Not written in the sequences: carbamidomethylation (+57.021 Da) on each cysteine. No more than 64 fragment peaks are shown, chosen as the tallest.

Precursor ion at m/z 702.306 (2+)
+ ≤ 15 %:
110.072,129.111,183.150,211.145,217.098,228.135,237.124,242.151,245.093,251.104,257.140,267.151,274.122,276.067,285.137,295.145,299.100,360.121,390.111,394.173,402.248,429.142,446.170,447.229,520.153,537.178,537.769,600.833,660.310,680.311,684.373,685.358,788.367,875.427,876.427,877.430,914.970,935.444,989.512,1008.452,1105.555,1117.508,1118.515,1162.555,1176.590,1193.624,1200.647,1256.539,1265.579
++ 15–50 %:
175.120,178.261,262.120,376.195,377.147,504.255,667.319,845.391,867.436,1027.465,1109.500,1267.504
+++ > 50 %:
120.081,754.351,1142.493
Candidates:
1) FNDCLSYGAGGSR	99%
Mods: only the fixed ones
Formula: C58H86N18O21S
Theoretical neutral mass: 1402.5936 Da
Share of listed intensity explained: 58%
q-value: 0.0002
From protein: Probable urease-associated protein (RHE_CH03306, Q2K516)
Location: 30-42
Neutral mass: 1402.597 Da
Annotated peaks:
m/z 175.120: y1
m/z 376.195: y4
m/z 447.229: y5
m/z 504.255: y6
m/z 667.319: y7
m/z 754.351: y8
m/z 867.436: y9
m/z 1027.465: y10
m/z 1142.493: y11
m/z 1256.539: y12
m/z 262.120: b2
m/z 377.147: b3
m/z 537.178: b4
m/z 245.093: b2-NH3
m/z 360.121: b3-NH3
m/z 520.153: b4-NH3
m/z 251.104: int(SY)
m/z 274.122: int(CL)
m/z 276.067: int(DC)
m/z 390.111: int(NDC)
m/z 120.081: F immonium
Probably co-isolated: FFTYGQNAQGDR (2+, m/z 702.32): b2 295.145, y6 660.310, y7 788.367, y8 845.391, y9 1008.452, y10 1109.500

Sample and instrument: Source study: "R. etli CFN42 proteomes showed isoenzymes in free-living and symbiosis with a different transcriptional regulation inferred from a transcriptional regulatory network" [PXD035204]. Sample from Rhizobium etli CFN 42. Sample conditions: strain: CFN42; material: bacteroids from root nodules; setting: symbiosis with Phaseolus vulgaris; time: 18 days post-inoculation. The protein sample was treated with trypsin for digestion. MS2 spectra: HCD, acquired on LTQ.